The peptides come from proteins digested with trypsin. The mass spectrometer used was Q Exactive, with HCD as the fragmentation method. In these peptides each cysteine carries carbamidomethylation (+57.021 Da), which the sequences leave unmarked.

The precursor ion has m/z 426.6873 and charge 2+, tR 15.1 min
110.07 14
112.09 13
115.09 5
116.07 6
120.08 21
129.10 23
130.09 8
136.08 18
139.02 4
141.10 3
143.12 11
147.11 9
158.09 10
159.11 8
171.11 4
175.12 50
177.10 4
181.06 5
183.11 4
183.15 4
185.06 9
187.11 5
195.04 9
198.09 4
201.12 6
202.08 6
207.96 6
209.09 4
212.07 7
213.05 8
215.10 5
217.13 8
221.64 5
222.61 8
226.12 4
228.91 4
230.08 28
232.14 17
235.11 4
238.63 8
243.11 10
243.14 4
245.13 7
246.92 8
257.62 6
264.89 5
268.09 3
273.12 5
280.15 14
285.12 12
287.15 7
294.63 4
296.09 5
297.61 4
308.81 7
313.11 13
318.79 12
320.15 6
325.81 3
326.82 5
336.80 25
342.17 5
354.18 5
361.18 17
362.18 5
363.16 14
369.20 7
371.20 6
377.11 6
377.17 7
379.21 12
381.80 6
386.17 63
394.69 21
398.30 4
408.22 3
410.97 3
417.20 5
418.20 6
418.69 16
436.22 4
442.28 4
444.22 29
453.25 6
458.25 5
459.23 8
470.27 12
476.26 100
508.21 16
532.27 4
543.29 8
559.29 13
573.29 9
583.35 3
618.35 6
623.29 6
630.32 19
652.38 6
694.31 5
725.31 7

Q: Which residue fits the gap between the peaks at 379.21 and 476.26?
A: Observed difference: 97.05. Matching residue: proline (P). Residue mass: 97.05.

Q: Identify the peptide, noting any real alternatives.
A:
1. DNM(ox)PFGR	confident, 98%

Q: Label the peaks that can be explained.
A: 112.09 = imm(R-NH3); 120.08 = imm(F); 158.09 = y(1)-NH3; 175.12 = y(1); 202.08 = a(2); 212.07 = b(2)-H2O; 213.05 = b(2)-NH3; 230.08 = b(2); 232.14 = y(2); 238.63 = y(4)^2; 313.11 = b(3)-CH4SO; 362.18 = y(3)-NH3; 377.11 = b(3); 379.21 = y(3); 394.69 = p-CH4SO^2; 459.23 = y(4)-NH3; 476.26 = y(4); 559.29 = y(5)-CH4SO; 623.29 = y(5)

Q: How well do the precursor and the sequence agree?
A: The expected m/z is 426.6871, making the error +0.5 ppm.